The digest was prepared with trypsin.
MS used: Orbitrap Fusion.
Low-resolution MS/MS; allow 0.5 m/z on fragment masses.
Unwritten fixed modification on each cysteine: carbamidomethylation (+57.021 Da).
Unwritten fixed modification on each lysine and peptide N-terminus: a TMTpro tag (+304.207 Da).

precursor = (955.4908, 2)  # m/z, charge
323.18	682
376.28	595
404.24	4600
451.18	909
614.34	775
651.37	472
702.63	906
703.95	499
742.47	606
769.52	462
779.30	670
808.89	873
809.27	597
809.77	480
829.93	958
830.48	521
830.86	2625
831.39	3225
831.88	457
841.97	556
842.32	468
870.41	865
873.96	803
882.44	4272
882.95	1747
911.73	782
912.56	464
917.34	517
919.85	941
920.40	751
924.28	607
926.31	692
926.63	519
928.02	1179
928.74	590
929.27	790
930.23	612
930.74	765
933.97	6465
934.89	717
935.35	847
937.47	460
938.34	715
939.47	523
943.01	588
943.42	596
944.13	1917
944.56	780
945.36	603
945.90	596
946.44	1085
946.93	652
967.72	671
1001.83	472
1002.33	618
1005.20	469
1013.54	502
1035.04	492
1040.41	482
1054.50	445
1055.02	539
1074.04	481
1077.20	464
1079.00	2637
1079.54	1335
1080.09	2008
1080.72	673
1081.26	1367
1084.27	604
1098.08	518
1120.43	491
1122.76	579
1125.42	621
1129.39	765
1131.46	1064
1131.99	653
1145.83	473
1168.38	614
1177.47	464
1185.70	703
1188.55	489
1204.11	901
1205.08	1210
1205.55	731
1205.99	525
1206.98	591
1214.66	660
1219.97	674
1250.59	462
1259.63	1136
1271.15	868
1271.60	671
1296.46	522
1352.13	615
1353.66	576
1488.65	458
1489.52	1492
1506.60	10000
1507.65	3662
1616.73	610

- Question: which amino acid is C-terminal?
  That is glutamine (Q).

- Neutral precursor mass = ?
  First m/z − 1.00728, then × 2: 1908.967 Da.

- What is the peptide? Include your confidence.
  VPLQQNFQDNQFQ (confident)

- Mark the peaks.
  y5	651.37
y6	779.30
y7	926.31
y8	1040.41
y9	1168.38
y10	1296.46
y12	1506.60
b1	404.24
b3	614.34
b4	742.47
b5	870.41
b7	1131.46
b8	1259.63
b11	1616.73
y12-NH3	1489.52
a1	376.28
parent-H2O 2+	946.44
y12 isotope	1507.65

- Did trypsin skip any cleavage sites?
  No.

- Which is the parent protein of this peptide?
  Lipocalin 2 (LCN2, H9H4D4), residues 75 to 87 (not unique: other genes encoding it, 1).

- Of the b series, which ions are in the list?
  b1, b3, b4, b5, b7, b8 and b11.

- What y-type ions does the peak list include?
  y5, y6, y7, y8, y9, y10 and y12.